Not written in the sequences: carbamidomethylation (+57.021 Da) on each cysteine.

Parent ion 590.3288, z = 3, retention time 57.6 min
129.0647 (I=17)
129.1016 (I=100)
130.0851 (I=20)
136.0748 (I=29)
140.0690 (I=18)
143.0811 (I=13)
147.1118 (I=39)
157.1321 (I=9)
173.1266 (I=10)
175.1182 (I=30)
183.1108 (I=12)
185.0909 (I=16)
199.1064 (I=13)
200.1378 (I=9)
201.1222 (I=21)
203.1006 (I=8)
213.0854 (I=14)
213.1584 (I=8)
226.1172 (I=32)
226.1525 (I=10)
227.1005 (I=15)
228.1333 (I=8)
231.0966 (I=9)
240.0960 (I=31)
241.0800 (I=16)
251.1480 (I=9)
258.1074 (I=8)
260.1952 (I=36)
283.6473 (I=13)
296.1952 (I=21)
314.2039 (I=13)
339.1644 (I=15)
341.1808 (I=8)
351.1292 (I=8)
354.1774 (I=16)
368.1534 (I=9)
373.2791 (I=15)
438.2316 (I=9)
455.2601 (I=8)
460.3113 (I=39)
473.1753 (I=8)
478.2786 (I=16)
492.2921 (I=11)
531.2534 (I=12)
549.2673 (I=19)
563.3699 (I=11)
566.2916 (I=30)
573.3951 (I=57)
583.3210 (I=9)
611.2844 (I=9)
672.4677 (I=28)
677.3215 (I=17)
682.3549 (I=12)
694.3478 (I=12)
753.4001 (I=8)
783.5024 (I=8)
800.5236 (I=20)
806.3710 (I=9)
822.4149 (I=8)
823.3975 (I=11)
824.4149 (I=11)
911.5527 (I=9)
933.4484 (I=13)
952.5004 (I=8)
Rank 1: ETKPQQEQQVLSLLK (confident, 99%)
Mods: none
Formula: C77H133N21O26
Precursor mass error: -4.8 ppm
Share of listed intensity explained: 52%
Bonds covered: 8 of 14
Observed mass: 1767.965 Da
Explained peaks:
- 129.1016: y1-H2O+
- 130.0851: y1-NH3+
- 147.1118: y1+
- 203.1006: a2+
- 213.0854: b2-H2O+
- 231.0966: b2+
- 260.1952: y2+
- 283.6473: b5-H2O++
- 296.1952: int(LSL-H2O)
- 314.2039: int(LSL)
- 341.1808: b3-H2O+
- 354.1774: int(PQQ)
- 373.2791: y3+
- 438.2316: b4-H2O+
- 455.2601: int(TKPQ)
- 460.3113: y4+
- 549.2673: b9++
- 566.2916: b5-H2O+
- 573.3951: y5+
- 672.4677: y6+
- 694.3478: b6-H2O+
- 783.5024: y7-NH3+
- 800.5236: y7+
- 823.3975: b7-H2O+
- 911.5527: y8-NH3+

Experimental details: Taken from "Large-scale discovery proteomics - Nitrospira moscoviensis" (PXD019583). Sample source (organism): Nitrospira moscoviensis. Recorded for this sample: run type: fraction series; strain: M-1; genome: NZ_CP011801.1; material: cells; medium: NOB mineral salts medium with nitrite; setting: membrane bioreactor, steady state; extract: soluble protein fraction, high pH reversed-phase fractionated; fraction: high pH fraction 4. The protease here was trypsin. What were the spectra measured on? Q Exactive.